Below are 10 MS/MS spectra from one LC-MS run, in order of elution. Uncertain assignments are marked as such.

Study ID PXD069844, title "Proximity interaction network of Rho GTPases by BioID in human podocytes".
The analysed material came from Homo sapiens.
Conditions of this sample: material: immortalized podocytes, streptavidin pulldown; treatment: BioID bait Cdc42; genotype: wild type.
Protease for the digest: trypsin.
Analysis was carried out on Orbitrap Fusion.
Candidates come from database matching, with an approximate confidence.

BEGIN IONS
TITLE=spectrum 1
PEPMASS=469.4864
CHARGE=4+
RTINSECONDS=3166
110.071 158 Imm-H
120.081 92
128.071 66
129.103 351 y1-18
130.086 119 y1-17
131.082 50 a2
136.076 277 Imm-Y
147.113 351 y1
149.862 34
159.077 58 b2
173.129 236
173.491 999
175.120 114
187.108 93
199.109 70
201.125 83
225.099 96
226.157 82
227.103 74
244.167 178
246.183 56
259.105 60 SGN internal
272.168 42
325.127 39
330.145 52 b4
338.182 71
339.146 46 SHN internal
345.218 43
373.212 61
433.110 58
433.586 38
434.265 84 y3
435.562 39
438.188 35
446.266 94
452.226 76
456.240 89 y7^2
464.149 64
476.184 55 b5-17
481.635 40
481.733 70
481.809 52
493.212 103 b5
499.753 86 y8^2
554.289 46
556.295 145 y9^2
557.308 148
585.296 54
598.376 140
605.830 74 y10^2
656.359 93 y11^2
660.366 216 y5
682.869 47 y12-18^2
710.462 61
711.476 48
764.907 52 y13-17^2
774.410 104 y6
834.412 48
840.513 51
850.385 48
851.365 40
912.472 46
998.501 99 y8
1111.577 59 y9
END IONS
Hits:
1) ASGNYATVISHNPETK[+58.0055]K: 75%
2) none of these: 25%

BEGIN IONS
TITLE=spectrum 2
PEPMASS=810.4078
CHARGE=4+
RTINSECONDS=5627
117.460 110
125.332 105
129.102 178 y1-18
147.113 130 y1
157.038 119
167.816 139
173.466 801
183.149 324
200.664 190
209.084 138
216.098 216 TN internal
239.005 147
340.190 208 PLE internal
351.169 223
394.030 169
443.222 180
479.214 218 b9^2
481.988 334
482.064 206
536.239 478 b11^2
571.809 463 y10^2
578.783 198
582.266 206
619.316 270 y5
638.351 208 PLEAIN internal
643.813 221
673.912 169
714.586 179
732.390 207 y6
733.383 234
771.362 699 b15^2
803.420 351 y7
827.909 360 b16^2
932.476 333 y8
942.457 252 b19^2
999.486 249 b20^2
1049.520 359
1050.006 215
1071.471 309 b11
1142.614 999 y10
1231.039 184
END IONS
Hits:
1) HTHVQD[-18.0106]GEAGGITQQIGATNVPLEAINEQTK: 25%
2) HT[-18.0106]HVQDGEAGGITQQIGATNVPLEAINEQTK: 15%
3) none of these: 60%
The fragments leave the site open.

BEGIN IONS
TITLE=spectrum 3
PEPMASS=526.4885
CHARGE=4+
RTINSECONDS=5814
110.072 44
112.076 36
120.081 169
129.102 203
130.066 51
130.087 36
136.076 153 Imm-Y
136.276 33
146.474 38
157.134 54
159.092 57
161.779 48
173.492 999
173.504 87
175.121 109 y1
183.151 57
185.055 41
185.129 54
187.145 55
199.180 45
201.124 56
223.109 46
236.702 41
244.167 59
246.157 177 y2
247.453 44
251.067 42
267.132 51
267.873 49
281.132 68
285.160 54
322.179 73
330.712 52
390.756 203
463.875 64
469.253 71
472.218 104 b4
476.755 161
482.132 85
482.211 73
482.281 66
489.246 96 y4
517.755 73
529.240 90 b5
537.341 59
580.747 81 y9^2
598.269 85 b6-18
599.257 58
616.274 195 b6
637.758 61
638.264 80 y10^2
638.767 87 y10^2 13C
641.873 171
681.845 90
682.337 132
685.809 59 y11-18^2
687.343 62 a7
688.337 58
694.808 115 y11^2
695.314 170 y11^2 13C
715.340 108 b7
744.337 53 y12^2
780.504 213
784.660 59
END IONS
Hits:
1) RAEDGSVIDYELIDQDAR and a calcium ion in place of two protons (+37.947 Da), position not fixed by the fragments: 90%
Source protein: Annexin A2 (ANXA2, P07355)

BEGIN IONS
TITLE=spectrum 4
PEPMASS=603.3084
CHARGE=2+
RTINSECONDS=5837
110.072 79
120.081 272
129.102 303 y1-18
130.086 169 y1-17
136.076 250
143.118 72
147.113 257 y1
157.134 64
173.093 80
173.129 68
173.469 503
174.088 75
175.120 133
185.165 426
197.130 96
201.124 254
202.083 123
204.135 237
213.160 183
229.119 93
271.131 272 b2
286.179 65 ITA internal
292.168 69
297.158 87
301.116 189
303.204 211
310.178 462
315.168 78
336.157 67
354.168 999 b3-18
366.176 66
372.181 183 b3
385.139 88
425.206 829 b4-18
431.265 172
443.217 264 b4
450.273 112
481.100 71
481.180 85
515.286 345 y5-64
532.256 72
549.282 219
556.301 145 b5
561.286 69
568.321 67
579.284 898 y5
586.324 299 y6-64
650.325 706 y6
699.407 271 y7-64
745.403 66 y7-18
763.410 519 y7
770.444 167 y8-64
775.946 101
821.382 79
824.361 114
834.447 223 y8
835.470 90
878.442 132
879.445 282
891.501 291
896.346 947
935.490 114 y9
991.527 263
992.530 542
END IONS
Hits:
1) [+27.9949]-EITALAPSTM[+15.9949]K: 90%

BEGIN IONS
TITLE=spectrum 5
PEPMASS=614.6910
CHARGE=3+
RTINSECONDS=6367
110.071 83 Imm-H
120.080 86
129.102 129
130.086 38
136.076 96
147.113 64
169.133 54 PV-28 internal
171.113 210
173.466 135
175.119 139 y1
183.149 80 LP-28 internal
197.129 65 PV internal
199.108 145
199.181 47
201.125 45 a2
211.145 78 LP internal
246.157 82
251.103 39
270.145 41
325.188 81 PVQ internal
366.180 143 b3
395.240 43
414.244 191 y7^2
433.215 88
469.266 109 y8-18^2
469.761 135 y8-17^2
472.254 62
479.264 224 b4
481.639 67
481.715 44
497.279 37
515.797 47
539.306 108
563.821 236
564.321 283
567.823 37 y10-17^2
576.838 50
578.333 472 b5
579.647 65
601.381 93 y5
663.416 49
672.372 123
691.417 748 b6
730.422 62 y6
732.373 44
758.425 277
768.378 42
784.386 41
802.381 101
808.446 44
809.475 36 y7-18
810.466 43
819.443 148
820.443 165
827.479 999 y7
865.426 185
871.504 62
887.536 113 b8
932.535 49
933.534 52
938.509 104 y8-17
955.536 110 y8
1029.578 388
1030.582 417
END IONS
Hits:
1) [+27.9949]-ISHLVLPVQPENALKR: 60%
2) IS[+27.9949]HLVLPVQPENALKR: 15%
3) none of these: 25%
The fragments leave the site open.

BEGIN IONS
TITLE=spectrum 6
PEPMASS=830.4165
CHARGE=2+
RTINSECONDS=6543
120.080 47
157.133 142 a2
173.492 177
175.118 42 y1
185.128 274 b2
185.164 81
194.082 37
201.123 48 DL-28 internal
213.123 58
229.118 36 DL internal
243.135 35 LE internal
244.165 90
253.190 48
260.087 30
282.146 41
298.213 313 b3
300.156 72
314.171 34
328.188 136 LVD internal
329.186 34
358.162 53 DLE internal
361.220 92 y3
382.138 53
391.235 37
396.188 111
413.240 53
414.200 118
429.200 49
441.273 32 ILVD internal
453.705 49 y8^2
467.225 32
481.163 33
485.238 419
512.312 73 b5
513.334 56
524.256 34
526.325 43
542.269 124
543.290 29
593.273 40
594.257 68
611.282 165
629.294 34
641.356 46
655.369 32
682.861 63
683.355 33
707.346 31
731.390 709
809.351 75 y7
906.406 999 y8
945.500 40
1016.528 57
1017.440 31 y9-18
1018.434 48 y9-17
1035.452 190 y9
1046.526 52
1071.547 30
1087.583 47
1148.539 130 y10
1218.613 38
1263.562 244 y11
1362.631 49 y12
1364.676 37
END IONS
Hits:
1) AILVDLEPGT[+27.9949]M[+15.9949]DSVR: 75%
2) AILVDLEPGTM[+15.9949]DS[+27.9949]VR: 10%
3) none of these: 15%
The fragments leave the site open.

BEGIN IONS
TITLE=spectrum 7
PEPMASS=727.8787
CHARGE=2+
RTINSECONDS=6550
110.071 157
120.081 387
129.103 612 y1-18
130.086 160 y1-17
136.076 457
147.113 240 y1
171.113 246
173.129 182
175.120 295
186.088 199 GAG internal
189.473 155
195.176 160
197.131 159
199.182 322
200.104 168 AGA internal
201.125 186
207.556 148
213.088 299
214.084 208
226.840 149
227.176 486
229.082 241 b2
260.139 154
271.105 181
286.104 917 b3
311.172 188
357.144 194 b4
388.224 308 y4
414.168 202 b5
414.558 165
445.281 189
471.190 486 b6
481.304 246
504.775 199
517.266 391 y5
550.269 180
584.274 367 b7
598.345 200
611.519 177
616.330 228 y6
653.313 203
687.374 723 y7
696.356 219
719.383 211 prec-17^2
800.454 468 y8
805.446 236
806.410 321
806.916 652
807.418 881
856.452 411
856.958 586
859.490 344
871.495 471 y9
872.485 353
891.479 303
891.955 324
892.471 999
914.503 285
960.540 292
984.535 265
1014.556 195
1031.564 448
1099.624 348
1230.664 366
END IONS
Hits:
1) [+27.9949]-EAGAGGLAIAVEGPSK: 90%
Source protein: Filamin-A (FLNA, P21333)

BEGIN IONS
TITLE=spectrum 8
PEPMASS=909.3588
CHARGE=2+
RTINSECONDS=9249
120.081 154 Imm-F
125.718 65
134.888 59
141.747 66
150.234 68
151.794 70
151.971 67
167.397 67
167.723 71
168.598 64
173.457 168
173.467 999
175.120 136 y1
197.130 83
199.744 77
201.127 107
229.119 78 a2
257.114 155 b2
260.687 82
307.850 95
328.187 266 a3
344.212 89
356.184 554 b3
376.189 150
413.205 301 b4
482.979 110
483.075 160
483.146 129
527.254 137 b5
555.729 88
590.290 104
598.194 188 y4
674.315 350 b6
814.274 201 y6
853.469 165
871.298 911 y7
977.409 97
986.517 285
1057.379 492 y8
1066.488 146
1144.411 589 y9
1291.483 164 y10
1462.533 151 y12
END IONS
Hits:
1) [+27.9949]-LDVGNFSWGSEC[+58.0055]C[+58.0055]TR: 90%
Source protein: Small ribosomal subunit protein eS8 (RPS8, P62241)

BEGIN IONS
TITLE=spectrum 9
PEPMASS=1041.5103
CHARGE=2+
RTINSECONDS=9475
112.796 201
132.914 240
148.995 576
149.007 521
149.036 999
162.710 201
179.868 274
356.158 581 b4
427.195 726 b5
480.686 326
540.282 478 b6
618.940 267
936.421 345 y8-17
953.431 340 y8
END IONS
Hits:
1) [+27.9949]-GAQAAIVVYDITNEESFAR: 40%
2) none of these: 60%

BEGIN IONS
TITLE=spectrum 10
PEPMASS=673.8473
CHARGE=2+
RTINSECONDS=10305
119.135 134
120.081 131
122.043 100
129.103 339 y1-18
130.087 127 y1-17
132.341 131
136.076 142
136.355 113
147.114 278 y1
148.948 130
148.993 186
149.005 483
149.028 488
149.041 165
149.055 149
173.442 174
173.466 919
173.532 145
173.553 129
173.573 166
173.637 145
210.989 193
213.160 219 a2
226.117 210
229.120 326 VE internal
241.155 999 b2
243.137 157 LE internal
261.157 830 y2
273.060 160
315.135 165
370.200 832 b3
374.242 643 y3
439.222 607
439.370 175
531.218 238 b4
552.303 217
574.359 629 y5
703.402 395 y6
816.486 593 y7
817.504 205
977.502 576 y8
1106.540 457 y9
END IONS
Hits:
1) [+27.9949]-LVEC[+58.0055]LETVLNK: 85%
2) none of these: 15%
Source protein: AP-2 complex subunit alpha-1 (AP2A1, O95782)